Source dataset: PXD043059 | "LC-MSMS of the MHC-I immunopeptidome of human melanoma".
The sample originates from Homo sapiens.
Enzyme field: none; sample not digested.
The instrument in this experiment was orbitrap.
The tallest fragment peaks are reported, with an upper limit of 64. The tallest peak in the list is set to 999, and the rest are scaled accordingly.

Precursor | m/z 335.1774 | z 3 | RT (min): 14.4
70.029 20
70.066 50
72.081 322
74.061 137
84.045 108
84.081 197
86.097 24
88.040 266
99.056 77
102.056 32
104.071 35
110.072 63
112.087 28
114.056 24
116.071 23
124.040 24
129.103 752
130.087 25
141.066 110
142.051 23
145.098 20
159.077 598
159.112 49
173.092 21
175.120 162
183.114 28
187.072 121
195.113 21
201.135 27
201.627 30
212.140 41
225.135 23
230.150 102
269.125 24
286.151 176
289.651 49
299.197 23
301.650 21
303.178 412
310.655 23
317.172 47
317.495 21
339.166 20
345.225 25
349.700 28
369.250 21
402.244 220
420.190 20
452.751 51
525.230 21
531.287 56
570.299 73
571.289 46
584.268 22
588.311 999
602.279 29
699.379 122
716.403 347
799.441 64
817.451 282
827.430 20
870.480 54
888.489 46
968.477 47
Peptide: DATKGEVQR
Reliability: 0.99
Chemical formula: C40H70N14O16
Calculated monoisotopic mass: 1002.5094 Da
Intensity explained: 74%
Cleavages seen: 8 of 8
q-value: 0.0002
Source protein: Developmentally-regulated GTP-binding protein 2 (DRG2, P55039)
Protein positions: 148-156
Neutral mass: 1002.510 Da
Explained peaks: 72.081: immonium V | 74.061: immonium T | 84.045: immonium E-18 | 84.081: immonium K-17 | 88.040: a1 | 102.056: immonium E | 112.087: immonium R-17 | 145.098: int. AT-28 | 159.077: a2 | 173.092: int. AT | 175.120: y1 | 187.072: b2 | 201.627: y3^2 | 212.140: int. TK-18 | 230.150: int. TK | 286.151: y2-17 | 303.178: y2 | 349.700: y6-18^2 | 402.244: y3 | 531.287: y4 | 570.299: y5-18 | 571.289: y5-17 | 584.268: b6-18 | 588.311: y5 | 602.279: b6 | 699.379: y6-17 | 716.403: y6 | 799.441: y7-18 | 817.451: y7 | 870.480: y8-18 | 888.489: y8